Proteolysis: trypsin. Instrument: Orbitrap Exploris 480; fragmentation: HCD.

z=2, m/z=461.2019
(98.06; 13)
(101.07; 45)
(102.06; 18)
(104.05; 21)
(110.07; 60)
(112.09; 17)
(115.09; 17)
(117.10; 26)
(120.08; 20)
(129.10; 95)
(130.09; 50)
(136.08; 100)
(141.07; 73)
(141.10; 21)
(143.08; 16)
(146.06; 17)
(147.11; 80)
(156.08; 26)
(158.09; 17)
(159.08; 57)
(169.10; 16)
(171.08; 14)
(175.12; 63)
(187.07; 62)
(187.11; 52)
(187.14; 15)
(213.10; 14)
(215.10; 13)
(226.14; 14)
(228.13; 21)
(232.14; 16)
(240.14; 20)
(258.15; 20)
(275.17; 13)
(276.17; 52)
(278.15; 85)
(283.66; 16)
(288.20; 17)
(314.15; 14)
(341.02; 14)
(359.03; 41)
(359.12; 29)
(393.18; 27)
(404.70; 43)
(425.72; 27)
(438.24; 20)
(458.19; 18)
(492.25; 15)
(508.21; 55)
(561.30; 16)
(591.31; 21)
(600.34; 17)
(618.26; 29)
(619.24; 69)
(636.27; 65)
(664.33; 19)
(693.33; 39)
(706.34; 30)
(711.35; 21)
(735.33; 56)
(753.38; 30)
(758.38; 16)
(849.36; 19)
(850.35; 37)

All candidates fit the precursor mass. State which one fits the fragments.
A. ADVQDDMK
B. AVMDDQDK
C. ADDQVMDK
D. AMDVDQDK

The peptide is ADVQDDMK (A). Totals of matched b and y ions: 8 for A, 2 for B, 6 for C and 2 for D.

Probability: 0.99
Assignments: y1-H2O = 129.10, y2 = 278.15, y1 = 147.11, y5-NH3 = 619.24, y5 = 636.27, b2 = 187.07, a2 = 159.08, y6 = 735.33, y4 = 508.21, y1-NH3 = 130.09, Imm-Q = 101.07, y7 = 850.35, QDD internal = 359.12, y5-H2O = 618.26, y3 = 393.18, Imm-M = 104.05, a3 = 258.15, DVQD internal = 458.19